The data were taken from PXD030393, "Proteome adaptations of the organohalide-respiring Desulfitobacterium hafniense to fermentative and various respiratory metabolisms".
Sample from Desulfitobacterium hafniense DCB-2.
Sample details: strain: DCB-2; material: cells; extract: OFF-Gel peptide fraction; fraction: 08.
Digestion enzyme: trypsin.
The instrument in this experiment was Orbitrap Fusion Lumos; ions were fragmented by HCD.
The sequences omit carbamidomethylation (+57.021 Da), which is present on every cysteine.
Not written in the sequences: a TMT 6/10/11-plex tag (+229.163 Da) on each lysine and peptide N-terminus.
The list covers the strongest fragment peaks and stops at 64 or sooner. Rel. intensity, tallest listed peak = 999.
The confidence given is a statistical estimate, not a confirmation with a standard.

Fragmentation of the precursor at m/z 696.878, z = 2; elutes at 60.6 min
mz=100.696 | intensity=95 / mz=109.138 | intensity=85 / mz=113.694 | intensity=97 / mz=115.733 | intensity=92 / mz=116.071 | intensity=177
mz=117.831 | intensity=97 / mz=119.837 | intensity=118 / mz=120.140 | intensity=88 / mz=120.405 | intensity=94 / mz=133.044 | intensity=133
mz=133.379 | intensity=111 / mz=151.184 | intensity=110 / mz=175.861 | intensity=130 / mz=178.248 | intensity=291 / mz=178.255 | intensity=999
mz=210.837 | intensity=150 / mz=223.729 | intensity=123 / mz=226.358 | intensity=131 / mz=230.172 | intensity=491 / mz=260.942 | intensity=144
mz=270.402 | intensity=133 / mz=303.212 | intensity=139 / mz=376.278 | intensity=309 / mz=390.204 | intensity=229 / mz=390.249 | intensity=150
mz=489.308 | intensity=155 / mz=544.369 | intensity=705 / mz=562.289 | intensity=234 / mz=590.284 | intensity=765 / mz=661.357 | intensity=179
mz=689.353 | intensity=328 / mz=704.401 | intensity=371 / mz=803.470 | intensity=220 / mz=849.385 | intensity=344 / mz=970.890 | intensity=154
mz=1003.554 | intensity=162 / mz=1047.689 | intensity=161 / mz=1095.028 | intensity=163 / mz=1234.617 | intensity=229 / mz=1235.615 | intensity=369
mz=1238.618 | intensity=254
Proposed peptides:
1. CAEVCPAK (prob. 98%)
Modified residues: only the fixed ones; Molecular formula: C53[13C]8H103N13[15N]2O17S2; Cleavages seen: 5 of 7; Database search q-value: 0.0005; From protein: Pyruvate:ferredoxin oxidoreductase (Dhaf_0054, B8FY18); Species: Desulfitobacterium hafniense; Neutral mass: 1391.741 Da; Termini: one end was not made by the enzyme; Residues whose order the peaks leave open: A2-E3, P6-A7
Fragment annotation:
y1	376.28
y3	544.37
y4	704.40
y5	803.47
y7	1003.55
b1	390.20
b3	590.28
b4	689.35
b5	849.39
a3	562.29
a4	661.36
imm C(cam)	133.04
cleaved tag	230.17